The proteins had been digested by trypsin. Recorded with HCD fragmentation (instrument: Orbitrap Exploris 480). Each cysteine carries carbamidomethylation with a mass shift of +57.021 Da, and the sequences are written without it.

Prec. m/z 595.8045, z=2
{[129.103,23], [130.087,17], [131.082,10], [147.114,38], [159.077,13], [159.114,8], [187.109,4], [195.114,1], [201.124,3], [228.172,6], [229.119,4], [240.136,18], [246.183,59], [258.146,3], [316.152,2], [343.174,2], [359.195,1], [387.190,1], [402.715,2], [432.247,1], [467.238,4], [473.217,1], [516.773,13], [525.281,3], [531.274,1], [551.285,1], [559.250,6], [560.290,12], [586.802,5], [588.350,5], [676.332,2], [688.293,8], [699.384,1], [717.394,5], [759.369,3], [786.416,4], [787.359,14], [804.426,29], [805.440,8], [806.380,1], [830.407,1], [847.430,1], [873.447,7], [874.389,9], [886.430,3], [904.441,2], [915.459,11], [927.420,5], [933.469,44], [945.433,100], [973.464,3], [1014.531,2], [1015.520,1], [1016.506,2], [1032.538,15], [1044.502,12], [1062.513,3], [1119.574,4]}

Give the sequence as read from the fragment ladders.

Precursor neutral mass is 1189.594 Da (m/z 595.8045, charge state 2+).

We read the y series from the C-terminus, starting from water plus a proton (19.018):
y1 147.114: +128.096 = K
y2 246.183: +99.069 = V
y? 432.247: +186.064 = a gap consistent with W, or A + D, or E + G
y? 588.350: +156.103 = R
y? 717.394: +129.044 = E
y? 804.426: +87.032 = S
y? 933.469: +129.043 = E
y? 1032.538: +99.069 = V
y? 1119.574: +87.036 = S
Last y ion to whole peptide (MH+): 71.03 = A

b series, N-terminal end first, starting from the mass of a proton (1.007):
b2 159.077: +158.070 = a gap consistent with A + S, or G + T
b3 258.146: +99.069 = V
b4 387.190: +129.044 = E
b? 759.369: +372.179 = residues left unassigned
b? 830.407: +71.038 = A
b? 945.433: +115.026 = D
b? 1044.502: +99.069 = V
From the last b ion to the whole peptide (MH+, less water): 128.09 = K

Peptide matched to the spectrum: ASVESERADVK, computed mass 1189.594 Da.

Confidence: 99%
Explained peaks: y1 147.114, y2 246.183, y4 432.247, y5 588.350, y6 717.394, y7 804.426, y7^2 402.715, y8 933.469, y8^2 467.238, y9 1032.538, y9^2 516.773, y10 1119.574, y10^2 560.290, b2 159.077, b3 258.146, b4 387.190, b7 759.369, b8 830.407, b9 945.433, b9^2 473.217, b10 1044.502, y1-H2O 129.103, y1-NH3 130.087, y2-H2O 228.172, y6-H2O 699.384, y7-H2O 786.416, y8-H2O 915.459, y9-H2O 1014.531, y9-NH3 1015.520, y10-H2O^2 551.285, b3-H2O 240.136, b9-H2O 927.420, a2 131.082, a4 359.195, a10 1016.506, precursor-H2O^2 586.802, internal-SV-CO 159.114, internal-SV 187.109, internal-VE-CO 201.124, internal-VE 229.119, internal-SVE 316.152, internal-RAD 343.174